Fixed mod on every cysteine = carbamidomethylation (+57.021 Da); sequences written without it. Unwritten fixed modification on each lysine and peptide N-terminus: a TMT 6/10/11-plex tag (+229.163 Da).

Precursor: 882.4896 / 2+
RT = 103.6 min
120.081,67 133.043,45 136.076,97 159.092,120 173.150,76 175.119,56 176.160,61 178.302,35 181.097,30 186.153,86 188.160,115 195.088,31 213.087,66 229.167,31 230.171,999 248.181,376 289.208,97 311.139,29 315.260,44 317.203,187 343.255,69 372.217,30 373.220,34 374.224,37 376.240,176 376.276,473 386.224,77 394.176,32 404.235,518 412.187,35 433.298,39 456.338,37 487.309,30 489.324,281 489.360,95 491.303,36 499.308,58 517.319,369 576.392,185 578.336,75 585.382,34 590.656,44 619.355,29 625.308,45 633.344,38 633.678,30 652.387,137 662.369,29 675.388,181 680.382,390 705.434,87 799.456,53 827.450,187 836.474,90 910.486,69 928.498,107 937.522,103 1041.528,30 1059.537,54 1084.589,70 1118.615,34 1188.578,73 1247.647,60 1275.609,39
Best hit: SSIYFTMESLK
Confidence: confident, 99%
Mods: only the fixed ones | Formula: C75[13C]8H132N14[15N]2O23S | Theoretical neutral mass: 1762.9581 Da | Explained intensity: 73% | Bond coverage: 10 of 10 | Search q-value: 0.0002 | Source protein: Cytoplasmic dynein 1 heavy chain 1 (Dync1h1, Q9JHU4) | Observed mass: 1762.965 Da | Residues the ladder does not order: none
Peak labels:
120.081,67[F immonium] 133.043,45[n/a] 136.076,97[Y immonium] 159.092,120[n/a] 173.150,76[n/a] 175.119,56[n/a] 176.160,61[n/a] 178.302,35[n/a] 181.097,30[n/a] 186.153,86[n/a] 188.160,115[n/a] 195.088,31[n/a] 213.087,66[n/a] 229.167,31[n/a] 230.171,999[cleaved tag] 248.181,376[n/a] 289.208,97[a1] 311.139,29[internal YF] 315.260,44[n/a] 317.203,187[b1] 343.255,69[n/a] 372.217,30[n/a] 373.220,34[n/a] 374.224,37[n/a] 376.240,176[a2] 376.276,473[y1] 386.224,77[b2-18] 394.176,32[internal YFT-18] 404.235,518[b2] 412.187,35[internal YFT] 433.298,39[n/a] 456.338,37[n/a] 487.309,30[n/a] 489.324,281[a3] 489.360,95[y2] 491.303,36[n/a] 499.308,58[b3-18] 517.319,369[b3] 576.392,185[y3] 578.336,75[n/a] 585.382,34[n/a] 590.656,44[n/a] 619.355,29[n/a] 625.308,45[n/a] 633.344,38[n/a] 633.678,30[n/a] 652.387,137[a4] 662.369,29[b4-18] 675.388,181[n/a] 680.382,390[b4] 705.434,87[y4] 799.456,53[a5] 827.450,187[b5] 836.474,90[y5] 910.486,69[b6-18] 928.498,107[b6] 937.522,103[y6] 1041.528,30[b7-18] 1059.537,54[b7] 1084.589,70[y7] 1118.615,34[n/a] 1188.578,73[b8] 1247.647,60[y8] 1275.609,39[b9]

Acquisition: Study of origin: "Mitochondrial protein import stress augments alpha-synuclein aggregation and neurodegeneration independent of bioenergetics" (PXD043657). Sample origin: Mus musculus. Mouse model of Parkinson disease expressing A53T alpha-synuclein was compared with the same model carrying a mild mitochondrial protein import clogger (Ant1 mutant). Detergent-insoluble fractions of spinal cord were analysed by TMT proteomics to find co-aggregating mitochondrial proteins. Sample details: material: spinal cord, Triton X-100 insoluble fraction; extract: 0.5% Triton X-100 insoluble fraction. Protein cleavage by trypsin. The mass spectrometer was Orbitrap Fusion Lumos.